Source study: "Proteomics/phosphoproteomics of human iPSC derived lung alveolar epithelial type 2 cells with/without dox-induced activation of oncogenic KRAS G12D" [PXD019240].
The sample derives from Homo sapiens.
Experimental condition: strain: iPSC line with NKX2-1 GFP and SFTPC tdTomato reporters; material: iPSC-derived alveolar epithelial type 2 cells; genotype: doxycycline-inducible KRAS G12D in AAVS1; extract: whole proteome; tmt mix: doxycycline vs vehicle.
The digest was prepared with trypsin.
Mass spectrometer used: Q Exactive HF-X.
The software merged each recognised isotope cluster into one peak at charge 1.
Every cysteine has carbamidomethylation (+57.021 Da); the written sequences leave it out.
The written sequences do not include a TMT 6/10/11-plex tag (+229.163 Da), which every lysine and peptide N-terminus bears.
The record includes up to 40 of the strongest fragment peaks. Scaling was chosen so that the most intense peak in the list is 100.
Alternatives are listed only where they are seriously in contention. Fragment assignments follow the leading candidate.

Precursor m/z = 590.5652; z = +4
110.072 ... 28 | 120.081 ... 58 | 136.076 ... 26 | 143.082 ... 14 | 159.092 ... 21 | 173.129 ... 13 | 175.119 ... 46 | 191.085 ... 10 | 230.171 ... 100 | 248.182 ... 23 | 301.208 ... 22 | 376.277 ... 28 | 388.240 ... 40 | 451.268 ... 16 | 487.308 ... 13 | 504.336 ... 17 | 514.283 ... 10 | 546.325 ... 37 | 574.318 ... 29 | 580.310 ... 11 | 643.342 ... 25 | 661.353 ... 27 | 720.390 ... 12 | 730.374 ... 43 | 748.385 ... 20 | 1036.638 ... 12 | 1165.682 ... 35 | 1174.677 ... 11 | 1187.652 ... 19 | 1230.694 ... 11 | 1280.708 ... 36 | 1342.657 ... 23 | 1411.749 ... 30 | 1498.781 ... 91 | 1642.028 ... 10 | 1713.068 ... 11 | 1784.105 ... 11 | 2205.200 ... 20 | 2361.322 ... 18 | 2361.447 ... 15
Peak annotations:
- 175.119: y1+
- 451.268: y3+
- 580.310: y4+
- 1036.638: y6+
- 1165.682: y7+
- 1280.708: y8+
- 1411.749: y9+
- 1498.781: y10+
- 301.208: b1+
- 388.240: b2+
- 574.318: b3+
- 661.353: b4+
- 748.385: b5+
- 643.342: b4-H2O+
- 730.374: b5-H2O+
- 546.325: a3+
- 720.390: a5+
- 487.308: int EK
- 136.076: immonium Y
- 159.092: immonium W
- 230.171: cleaved tag
Ranking:
1. ASWSSLSMDEKVELYR (99%)
Mods: only the fixed ones; Elemental formula: C99[13C]8H169N23[15N]2O32S; Error: +0.9 ppm; Cleavages seen: 13 of 15; Protein: Cytochrome c oxidase subunit 4 isoform 1, mitochondrial (COX4I1, P13073); Position in protein: 68-83; Taxon: Homo sapiens; Observed mass: 2358.232 Da; Residues whose order the peaks leave open: K11-V12, L14-Y15